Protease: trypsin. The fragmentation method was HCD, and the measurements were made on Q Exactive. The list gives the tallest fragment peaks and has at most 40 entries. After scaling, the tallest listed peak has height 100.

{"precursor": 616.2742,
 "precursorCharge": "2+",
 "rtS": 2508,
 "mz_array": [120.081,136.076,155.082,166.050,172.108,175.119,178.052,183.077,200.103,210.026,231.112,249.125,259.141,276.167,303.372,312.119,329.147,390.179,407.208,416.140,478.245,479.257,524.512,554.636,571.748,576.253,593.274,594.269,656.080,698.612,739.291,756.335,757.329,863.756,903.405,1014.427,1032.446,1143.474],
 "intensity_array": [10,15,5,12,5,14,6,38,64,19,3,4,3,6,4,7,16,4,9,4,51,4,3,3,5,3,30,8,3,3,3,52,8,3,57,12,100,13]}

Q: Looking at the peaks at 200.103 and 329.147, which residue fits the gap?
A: Peak-to-peak difference 129.044; matches glutamate (E), residue mass 129.043.

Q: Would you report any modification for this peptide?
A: No.

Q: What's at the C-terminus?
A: R, that is, arginine.

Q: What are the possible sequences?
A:
* AQEFYDAMTR (confidence 0.99)

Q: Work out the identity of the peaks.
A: immonium F (120.081); immonium Y (136.076); a2 (172.108); y1 (175.119); b2-NH3 (183.077); b2 (200.103); y2-NH3 (259.141); y2 (276.167); b3-NH3 (312.119); b3 (329.147); y3-NH3 (390.179); y3 (407.208); y4 (478.245); y9-H2O^2+ (571.748); y5 (593.274); y6 (756.335); y7 (903.405); y8 (1032.446); y9-NH3 (1143.474)

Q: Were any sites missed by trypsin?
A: No missed cleavages.